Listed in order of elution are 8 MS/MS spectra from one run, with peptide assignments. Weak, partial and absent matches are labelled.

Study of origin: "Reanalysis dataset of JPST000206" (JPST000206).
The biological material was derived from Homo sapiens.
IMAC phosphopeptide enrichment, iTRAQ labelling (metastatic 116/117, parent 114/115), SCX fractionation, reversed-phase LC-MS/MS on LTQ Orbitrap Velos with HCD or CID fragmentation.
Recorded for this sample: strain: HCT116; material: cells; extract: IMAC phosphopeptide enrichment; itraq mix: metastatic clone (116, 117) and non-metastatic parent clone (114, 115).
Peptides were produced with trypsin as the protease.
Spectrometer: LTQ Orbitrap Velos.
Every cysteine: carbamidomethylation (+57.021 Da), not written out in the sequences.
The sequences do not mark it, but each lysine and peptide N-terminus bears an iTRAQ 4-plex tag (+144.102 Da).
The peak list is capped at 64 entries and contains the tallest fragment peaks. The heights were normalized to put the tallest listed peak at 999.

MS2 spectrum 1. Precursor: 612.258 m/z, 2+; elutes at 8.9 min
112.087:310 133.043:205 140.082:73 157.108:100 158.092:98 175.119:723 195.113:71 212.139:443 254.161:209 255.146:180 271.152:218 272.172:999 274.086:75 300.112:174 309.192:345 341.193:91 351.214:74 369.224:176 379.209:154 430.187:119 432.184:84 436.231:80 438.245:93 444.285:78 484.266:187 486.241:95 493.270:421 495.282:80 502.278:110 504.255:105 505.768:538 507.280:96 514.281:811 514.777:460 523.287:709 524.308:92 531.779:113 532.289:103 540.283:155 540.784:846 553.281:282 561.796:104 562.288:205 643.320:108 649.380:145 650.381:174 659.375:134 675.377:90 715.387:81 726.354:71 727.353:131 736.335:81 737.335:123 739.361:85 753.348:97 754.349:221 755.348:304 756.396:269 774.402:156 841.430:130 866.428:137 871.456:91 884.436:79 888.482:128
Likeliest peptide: GS(+79.97)PRYS(+79.97)PR
Confidence in the match: secure, 99%
Protein match: Serine/arginine-rich splicing factor 1 (SRSF1, Q07955)
Fragment assignments:
112.087 310 immonium R-NH3
133.043 205 none
140.082 73 none
157.108 100 y1-H2O
158.092 98 y1-NH3
175.119 723 y1
195.113 71 none
212.139 443 none
254.161 209 y2-H2O
255.146 180 y2-NH3
271.152 218 b2-H3PO4
272.172 999 y2
274.086 75 none
300.112 174 none
309.192 345 none
341.193 91 y3-H3PO4
351.214 74 none
369.224 176 none
379.209 154 y6-H3PO4++
430.187 119 none
432.184 84 none
436.231 80 none
438.245 93 none
444.285 78 none
484.266 187 none
486.241 95 none
493.270 421 none
495.282 80 none
502.278 110 none
504.255 105 y4-H3PO4
505.768 538 none
507.280 96 none
514.281 811 none
514.777 460 none
523.287 709 none
524.308 92 b4-H3PO4
531.779 113 none
532.289 103 none
540.283 155 none
540.784 846 none
553.281 282 none
561.796 104 none
562.288 205 none
643.320 108 none
649.380 145 none
650.381 174 none
659.375 134 none
675.377 90 none
715.387 81 none
726.354 71 none
727.353 131 none
736.335 81 none
737.335 123 none
739.361 85 none
753.348 97 none
754.349 221 none
755.348 304 none
756.396 269 none
774.402 156 none
841.430 130 none
866.428 137 none
871.456 91 none
884.436 79 none
888.482 128 none

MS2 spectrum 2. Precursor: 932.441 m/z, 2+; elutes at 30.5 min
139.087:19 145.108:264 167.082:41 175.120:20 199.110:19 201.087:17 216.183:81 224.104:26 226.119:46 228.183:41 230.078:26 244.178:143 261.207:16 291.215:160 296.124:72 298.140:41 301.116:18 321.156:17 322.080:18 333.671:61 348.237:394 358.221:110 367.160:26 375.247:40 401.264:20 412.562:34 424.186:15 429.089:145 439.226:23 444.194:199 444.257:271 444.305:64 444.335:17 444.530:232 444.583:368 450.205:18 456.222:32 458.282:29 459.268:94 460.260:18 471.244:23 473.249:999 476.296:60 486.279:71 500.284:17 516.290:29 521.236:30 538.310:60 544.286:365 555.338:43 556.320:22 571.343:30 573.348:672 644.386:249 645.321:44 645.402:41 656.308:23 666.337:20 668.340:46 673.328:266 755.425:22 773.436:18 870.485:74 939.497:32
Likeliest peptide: VNDAEPGS(+79.97)PEAPQGK
Confidence in the match: secure, 99%
Protein match: ATP-dependent RNA helicase DDX51 (DDX51, Q8N8A6)
Fragment assignments:
139.087 19 none
145.108 264 whole tag
167.082 41 none
175.120 20 none
199.110 19 none
201.087 17 internal-AE
216.183 81 a1
224.104 26 none
226.119 46 internal-PQ
228.183 41 none
230.078 26 internal-ND
244.178 143 b1
261.207 16 none
291.215 160 y1
296.124 72 none
298.140 41 internal-AEP
301.116 18 internal-NDA
321.156 17 none
322.080 18 internal-PGS(+79.97)
333.671 61 none
348.237 394 y2
358.221 110 b2
367.160 26 none
375.247 40 none
401.264 20 none
412.562 34 none
424.186 15 none
429.089 145 none
439.226 23 none
444.194 199 none
444.257 271 none
444.305 64 none
444.335 17 none
444.530 232 none
444.583 368 none
450.205 18 none
456.222 32 b3-NH3
458.282 29 y3-H2O
459.268 94 y3-NH3
460.260 18 none
471.244 23 none
473.249 999 b3
476.296 60 y3
486.279 71 none
500.284 17 none
516.290 29 a4
521.236 30 none
538.310 60 none
544.286 365 b4
555.338 43 y4-H2O
556.320 22 y4-NH3
571.343 30 none
573.348 672 y4
644.386 249 y5
645.321 44 none
645.402 41 none
656.308 23 b5-NH3
666.337 20 none
668.340 46 none
673.328 266 b5
755.425 22 y6-H2O
773.436 18 y6
870.485 74 y7
939.497 32 y8-H3PO4

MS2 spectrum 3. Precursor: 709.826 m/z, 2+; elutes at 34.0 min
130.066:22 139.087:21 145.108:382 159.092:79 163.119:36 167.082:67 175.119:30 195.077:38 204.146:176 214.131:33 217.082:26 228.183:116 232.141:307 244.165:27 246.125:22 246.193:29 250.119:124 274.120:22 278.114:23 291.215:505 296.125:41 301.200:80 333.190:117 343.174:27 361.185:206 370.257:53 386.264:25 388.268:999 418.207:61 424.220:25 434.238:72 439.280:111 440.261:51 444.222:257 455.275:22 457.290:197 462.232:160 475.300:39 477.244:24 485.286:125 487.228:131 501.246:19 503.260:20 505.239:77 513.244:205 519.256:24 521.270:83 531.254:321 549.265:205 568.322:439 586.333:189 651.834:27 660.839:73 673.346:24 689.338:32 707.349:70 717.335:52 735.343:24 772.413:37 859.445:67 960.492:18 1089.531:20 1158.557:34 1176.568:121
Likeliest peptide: SETSWES(+79.97)PK
Confidence in the match: secure, 99%
Protein match: Protein LYRIC (MTDH, Q86UE4)
Fragment assignments:
130.066 22 none
139.087 21 none
145.108 382 whole tag
159.092 79 immonium W
163.119 36 none
167.082 67 none
175.119 30 none
195.077 38 none
204.146 176 a1
214.131 33 none
217.082 26 none
228.183 116 none
232.141 307 b1
244.165 27 none
246.125 22 internal-SW-CO
246.193 29 none
250.119 124 none
274.120 22 internal-SW
278.114 23 none
291.215 505 y1
296.125 41 none
301.200 80 none
333.190 117 a2
343.174 27 b2-H2O
361.185 206 b2
370.257 53 y2-H2O
386.264 25 none
388.268 999 y2
418.207 61 none
424.220 25 none
434.238 72 a3
439.280 111 none
440.261 51 none
444.222 257 b3-H2O
455.275 22 none
457.290 197 y3-H3PO4
462.232 160 b3
475.300 39 none
477.244 24 none
485.286 125 none
487.228 131 none
501.246 19 none
503.260 20 none
505.239 77 none
513.244 205 none
519.256 24 none
521.270 83 a4
531.254 321 b4-H2O
549.265 205 b4
568.322 439 none
586.333 189 y4-H3PO4
651.834 27 none
660.839 73 p-H3PO4++
673.346 24 none
689.338 32 none
707.349 70 a5
717.335 52 b5-H2O
735.343 24 b5
772.413 37 y5-H3PO4
859.445 67 y6-H3PO4
960.492 18 y7-H3PO4
1089.531 20 y8-H3PO4
1158.557 34 none
1176.568 121 none

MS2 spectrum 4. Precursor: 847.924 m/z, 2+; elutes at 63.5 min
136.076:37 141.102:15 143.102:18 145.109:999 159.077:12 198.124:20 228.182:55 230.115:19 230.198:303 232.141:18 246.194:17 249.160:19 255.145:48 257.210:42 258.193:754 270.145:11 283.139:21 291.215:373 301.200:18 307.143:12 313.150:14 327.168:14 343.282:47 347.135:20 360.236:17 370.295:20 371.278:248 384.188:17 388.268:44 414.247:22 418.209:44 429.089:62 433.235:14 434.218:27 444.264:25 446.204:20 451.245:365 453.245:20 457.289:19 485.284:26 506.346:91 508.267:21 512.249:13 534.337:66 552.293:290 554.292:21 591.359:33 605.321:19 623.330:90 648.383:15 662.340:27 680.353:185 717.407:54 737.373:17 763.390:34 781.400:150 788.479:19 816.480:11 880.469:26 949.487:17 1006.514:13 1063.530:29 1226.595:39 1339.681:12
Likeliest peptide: IIYGGS(+79.97)VTGATCK
Confidence in the match: secure, 99%
Protein match: Triosephosphate isomerase (TPI1, P60174)
Fragment assignments:
136.076 37 immonium Y
141.102 15 none
143.102 18 none
145.109 999 whole tag
159.077 12 internal-TG
198.124 20 none
228.182 55 none
230.115 19 internal-TGA
230.198 303 a1
232.141 18 none
246.194 17 none
249.160 19 none
255.145 48 none
257.210 42 none
258.193 754 b1
270.145 11 none
283.139 21 none
291.215 373 y1
301.200 18 none
307.143 12 none
313.150 14 none
327.168 14 none
343.282 47 a2
347.135 20 none
360.236 17 none
370.295 20 none
371.278 248 b2
384.188 17 none
388.268 44 none
414.247 22 none
418.209 44 none
429.089 62 none
433.235 14 y2-H2O
434.218 27 y2-NH3
444.264 25 none
446.204 20 none
451.245 365 y2
453.245 20 none
457.289 19 none
485.284 26 none
506.346 91 a3
508.267 21 none
512.249 13 none
534.337 66 b3
552.293 290 y3
554.292 21 none
591.359 33 b4
605.321 19 y4-H2O
623.330 90 y4
648.383 15 b5
662.340 27 y5-H2O
680.353 185 y5
717.407 54 b6-H3PO4
737.373 17 none
763.390 34 y6-H2O
781.400 150 y6
788.479 19 none
816.480 11 b7-H3PO4
880.469 26 y7
949.487 17 y8-H3PO4
1006.514 13 y9-H3PO4
1063.530 29 y10-H3PO4
1226.595 39 b11-H2O
1339.681 12 y12-H3PO4

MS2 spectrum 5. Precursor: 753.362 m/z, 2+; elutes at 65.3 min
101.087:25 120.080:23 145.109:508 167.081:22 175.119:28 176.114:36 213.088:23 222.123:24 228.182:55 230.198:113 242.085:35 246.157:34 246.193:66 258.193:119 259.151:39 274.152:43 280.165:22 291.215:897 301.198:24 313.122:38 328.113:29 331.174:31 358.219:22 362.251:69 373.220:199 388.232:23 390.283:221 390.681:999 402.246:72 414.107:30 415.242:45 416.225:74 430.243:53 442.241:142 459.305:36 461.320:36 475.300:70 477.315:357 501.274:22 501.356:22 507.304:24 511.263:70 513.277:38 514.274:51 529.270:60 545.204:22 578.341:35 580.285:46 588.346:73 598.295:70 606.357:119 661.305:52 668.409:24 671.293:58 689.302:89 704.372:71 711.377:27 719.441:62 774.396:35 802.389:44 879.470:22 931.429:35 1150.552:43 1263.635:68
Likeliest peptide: LDS(+79.97)SCLESVK
Confidence in the match: probable, 90%
Runners-up: LDSS(+79.97)CLESVK - outside chance, 5%
Protein match: Denticleless protein homolog (DTL, Q9NZJ0)
Fragment assignments for the first candidate:
101.087 25 none
120.080 23 none
145.109 508 whole tag
167.081 22 none
175.119 28 none
176.114 36 none
213.088 23 none
222.123 24 none
228.182 55 none
230.198 113 a1
242.085 35 none
246.157 34 none
246.193 66 none
258.193 119 b1
259.151 39 none
274.152 43 none
280.165 22 none
291.215 897 y1
301.198 24 none
313.122 38 none
328.113 29 none
331.174 31 none
358.219 22 none
362.251 69 none
373.220 199 b2
388.232 23 none
390.283 221 y2
390.681 999 none
402.246 72 none
414.107 30 none
415.242 45 none
416.225 74 none
430.243 53 none
442.241 142 b3-H3PO4
459.305 36 y3-H2O
461.320 36 none
475.300 70 none
477.315 357 y3
501.274 22 none
501.356 22 none
507.304 24 none
511.263 70 none
513.277 38 none
514.274 51 none
529.270 60 b4-H3PO4
545.204 22 none
578.341 35 none
580.285 46 none
588.346 73 y4-H2O
598.295 70 none
606.357 119 y4
661.305 52 none
668.409 24 none
671.293 58 none
689.302 89 b5-H3PO4
704.372 71 p-H3PO4++
711.377 27 none
719.441 62 y5
774.396 35 none
802.389 44 b6-H3PO4
879.470 22 y6
931.429 35 b7-H3PO4
1150.552 43 y9-H3PO4
1263.635 68 none

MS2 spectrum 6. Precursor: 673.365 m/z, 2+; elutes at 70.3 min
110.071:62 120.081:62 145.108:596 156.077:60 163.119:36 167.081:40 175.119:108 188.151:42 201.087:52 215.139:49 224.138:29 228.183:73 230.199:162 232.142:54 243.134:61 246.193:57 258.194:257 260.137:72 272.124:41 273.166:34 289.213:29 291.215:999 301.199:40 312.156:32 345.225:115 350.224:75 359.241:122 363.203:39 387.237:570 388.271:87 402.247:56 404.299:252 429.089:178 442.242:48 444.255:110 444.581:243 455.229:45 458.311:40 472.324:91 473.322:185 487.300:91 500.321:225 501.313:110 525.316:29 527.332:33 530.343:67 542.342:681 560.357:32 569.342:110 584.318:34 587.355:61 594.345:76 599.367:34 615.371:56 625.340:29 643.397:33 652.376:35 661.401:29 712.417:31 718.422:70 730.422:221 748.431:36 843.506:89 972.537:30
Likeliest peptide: LEISTSS(+79.97)LK
Confidence in the match: favoured, 75%
Runners-up: LEISTS(+79.97)SLK - outside chance, 15%; LEIST(+79.97)SSLK - outside chance, 5%
Protein match: Aftiphilin (AFTPH, Q6ULP2)
Fragment assignments for the first candidate:
110.071 62 none
120.081 62 none
145.108 596 whole tag
156.077 60 none
163.119 36 none
167.081 40 none
175.119 108 none
188.151 42 none
201.087 52 none
215.139 49 internal-EI-CO
224.138 29 none
228.183 73 none
230.199 162 a1
232.142 54 none
243.134 61 internal-EI
246.193 57 none
258.194 257 b1
260.137 72 none
272.124 41 none
273.166 34 none
289.213 29 none
291.215 999 y1
301.199 40 none
312.156 32 none
345.225 115 none
350.224 75 none
359.241 122 a2
363.203 39 none
387.237 570 b2
388.271 87 none
402.247 56 none
404.299 252 y2
429.089 178 none
442.242 48 none
444.255 110 none
444.581 243 none
455.229 45 none
458.311 40 none
472.324 91 a3
473.322 185 y3-H3PO4
487.300 91 none
500.321 225 b3
501.313 110 none
525.316 29 none
527.332 33 none
530.343 67 none
542.342 681 none
560.357 32 y4-H3PO4
569.342 110 b4-H2O
584.318 34 none
587.355 61 b4
594.345 76 none
599.367 34 none
615.371 56 none
625.340 29 none
643.397 33 none
652.376 35 none
661.401 29 y5-H3PO4
712.417 31 none
718.422 70 none
730.422 221 none
748.431 36 y6-H3PO4
843.506 89 none
972.537 30 none

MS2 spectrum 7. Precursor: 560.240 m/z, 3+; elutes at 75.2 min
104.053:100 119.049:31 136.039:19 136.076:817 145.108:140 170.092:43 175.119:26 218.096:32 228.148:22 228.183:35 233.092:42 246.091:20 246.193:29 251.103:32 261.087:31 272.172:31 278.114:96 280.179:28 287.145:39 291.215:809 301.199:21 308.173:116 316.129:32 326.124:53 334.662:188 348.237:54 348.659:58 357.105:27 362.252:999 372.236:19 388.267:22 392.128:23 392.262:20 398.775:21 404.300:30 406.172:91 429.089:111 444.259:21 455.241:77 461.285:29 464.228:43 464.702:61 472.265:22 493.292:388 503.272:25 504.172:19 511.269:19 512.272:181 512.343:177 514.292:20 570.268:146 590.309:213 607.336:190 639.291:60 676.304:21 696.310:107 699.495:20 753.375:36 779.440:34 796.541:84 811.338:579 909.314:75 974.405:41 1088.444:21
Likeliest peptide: YFDS(+79.97)GDYNMAK
Confidence in the match: secure, 99%
Fragment assignments:
104.053 100 immonium M
119.049 31 none
136.039 19 none
136.076 817 immonium Y
145.108 140 whole tag
170.092 43 none
175.119 26 none
218.096 32 internal-NM-CO
228.148 22 none
228.183 35 none
233.092 42 none
246.091 20 internal-NM
246.193 29 none
251.103 32 none
261.087 31 none
272.172 31 none
278.114 96 internal-YN
280.179 28 a1
287.145 39 none
291.215 809 y1
301.199 21 none
308.173 116 b1
316.129 32 none
326.124 53 none
334.662 188 none
348.237 54 none
348.659 58 none
357.105 27 none
362.252 999 y2
372.236 19 none
388.267 22 none
392.128 23 none
392.262 20 none
398.775 21 none
404.300 30 none
406.172 91 none
429.089 111 none
444.259 21 none
455.241 77 b2
461.285 29 none
464.228 43 none
464.702 61 none
472.265 22 none
493.292 388 y3
503.272 25 none
504.172 19 none
511.269 19 none
512.272 181 none
512.343 177 none
514.292 20 none
570.268 146 b3
590.309 213 y4-NH3
607.336 190 y4
639.291 60 b4-H3PO4
676.304 21 none
696.310 107 b5-H3PO4
699.495 20 none
753.375 36 y5-NH3
779.440 34 none
796.541 84 none
811.338 579 b6-H3PO4
909.314 75 b6
974.405 41 b7-H3PO4
1088.444 21 b8-H3PO4

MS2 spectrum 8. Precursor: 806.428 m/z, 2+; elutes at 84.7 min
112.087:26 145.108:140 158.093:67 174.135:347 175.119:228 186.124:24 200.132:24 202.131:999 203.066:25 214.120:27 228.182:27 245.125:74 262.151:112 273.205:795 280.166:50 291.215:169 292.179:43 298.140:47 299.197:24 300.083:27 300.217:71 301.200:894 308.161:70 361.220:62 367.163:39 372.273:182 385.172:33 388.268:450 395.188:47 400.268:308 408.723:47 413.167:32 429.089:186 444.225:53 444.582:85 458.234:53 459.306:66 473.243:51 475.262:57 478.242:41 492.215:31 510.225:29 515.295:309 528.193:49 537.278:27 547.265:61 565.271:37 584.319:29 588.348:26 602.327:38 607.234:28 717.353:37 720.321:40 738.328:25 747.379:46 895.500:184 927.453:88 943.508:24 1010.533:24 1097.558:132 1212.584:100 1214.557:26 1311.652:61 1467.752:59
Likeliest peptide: GVTVPHS(+79.97)PPQPK
Confidence in the match: probable, 85%
Protein match: PDZ domain-containing protein 2 (PDZD2, O15018)
Fragment assignments:
112.087 26 none
145.108 140 whole tag
158.093 67 none
174.135 347 a1
175.119 228 none
186.124 24 none
200.132 24 none
202.131 999 b1
203.066 25 none
214.120 27 none
228.182 27 none
245.125 74 none
262.151 112 none
273.205 795 a2
280.166 50 none
291.215 169 y1
292.179 43 none
298.140 47 none
299.197 24 none
300.083 27 none
300.217 71 none
301.200 894 b2
308.161 70 none
361.220 62 none
367.163 39 none
372.273 182 none
385.172 33 none
388.268 450 y2
395.188 47 none
400.268 308 none
408.723 47 none
413.167 32 none
429.089 186 none
444.225 53 none
444.582 85 none
458.234 53 none
459.306 66 none
473.243 51 none
475.262 57 none
478.242 41 none
492.215 31 none
510.225 29 none
515.295 309 none
528.193 49 none
537.278 27 none
547.265 61 y8-H2O++
565.271 37 none
584.319 29 none
588.348 26 none
602.327 38 none
607.234 28 none
717.353 37 none
720.321 40 none
738.328 25 none
747.379 46 none
895.500 184 none
927.453 88 none
943.508 24 none
1010.533 24 none
1097.558 132 none
1212.584 100 none
1214.557 26 none
1311.652 61 y10
1467.752 59 none